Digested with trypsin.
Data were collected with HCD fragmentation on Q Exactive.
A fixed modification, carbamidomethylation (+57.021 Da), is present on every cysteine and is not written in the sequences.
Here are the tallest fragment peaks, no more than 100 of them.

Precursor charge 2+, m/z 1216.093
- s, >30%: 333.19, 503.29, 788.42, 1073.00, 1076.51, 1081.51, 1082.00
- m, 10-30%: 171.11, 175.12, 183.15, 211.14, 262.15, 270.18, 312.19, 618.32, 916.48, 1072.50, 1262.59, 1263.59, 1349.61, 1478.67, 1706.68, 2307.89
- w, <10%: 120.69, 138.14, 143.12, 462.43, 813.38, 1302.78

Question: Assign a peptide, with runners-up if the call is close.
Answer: GLVPLTGSNNESWCQGLDGLASR, near certain, 99%

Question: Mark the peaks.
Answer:
m/z 175.12: y1
m/z 262.15: y2
m/z 333.19: y3
m/z 503.29: y5
m/z 618.32: y6
m/z 788.42: y8
m/z 916.48: y9
m/z 1076.51: y10
m/z 1262.59: y11
m/z 1349.61: y12
m/z 1478.67: y13
m/z 1081.51: y20^2
m/z 171.11: b2
m/z 270.18: b3
m/z 1072.50: y20-H2O^2
m/z 1073.00: y20-NH3^2
m/z 143.12: a2
m/z 183.15: PL-CO internal
m/z 211.14: PL internal
m/z 312.19: PLT internal
m/z 1263.59: y11 M+1

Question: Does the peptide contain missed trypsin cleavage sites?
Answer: The peptide contains none.